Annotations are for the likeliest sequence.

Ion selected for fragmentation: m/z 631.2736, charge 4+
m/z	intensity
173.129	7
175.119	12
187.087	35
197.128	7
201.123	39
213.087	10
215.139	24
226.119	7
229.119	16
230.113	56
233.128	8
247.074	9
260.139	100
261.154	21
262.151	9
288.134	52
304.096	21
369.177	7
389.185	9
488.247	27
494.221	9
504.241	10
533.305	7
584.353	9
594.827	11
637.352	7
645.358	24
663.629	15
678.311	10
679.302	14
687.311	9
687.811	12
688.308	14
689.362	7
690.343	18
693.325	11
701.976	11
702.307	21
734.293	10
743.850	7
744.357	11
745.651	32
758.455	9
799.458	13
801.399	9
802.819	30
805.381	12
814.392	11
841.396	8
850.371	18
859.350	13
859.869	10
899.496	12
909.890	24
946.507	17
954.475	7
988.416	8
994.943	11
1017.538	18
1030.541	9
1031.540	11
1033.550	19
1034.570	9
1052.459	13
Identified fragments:
ion	m/z
y2	261.15
y4	504.24
y6	690.34
y7	850.37
y8 2+	494.22
y12 2+	734.29
y13 2+	802.82
y15 2+	909.89
y17 2+	994.94
y17 3+	663.63
y18 2+	1052.46
y18 3+	701.98
y19 3+	745.65
b2	288.13
y3-NH3 2+	187.09
a2	260.14
internal LT-H2O	197.13
internal LT	215.14
internal MD	247.07
internal MDG	304.10
y18 3+ iso1	702.31
Putative peptide: TWMDGLTLHDYSDHC(+57.02)SVNENK
Assignment confidence: very strong
Chemical formula: C106H156N30O38S2
Precursor error: +0.6 ppm
Backbone bonds with an ion: 11 of 20
Protein match: 26S proteasome non-ATPase regulatory subunit 14 (NEMVEDRAFT_v1g239961, A7RQF7)
Taxon: Nematostella vectensis
Observed mass: 2521.065 Da
Residues the ladder does not order: T1-W2, G5-L6, T7-L8, D10-D13, S16-V17, N18-E19, N20-K21

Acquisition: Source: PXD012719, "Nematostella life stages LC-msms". Species sampled: Nematostella vectensis. The digest was prepared with trypsin. Recorded with HCD fragmentation (instrument: Q Exactive).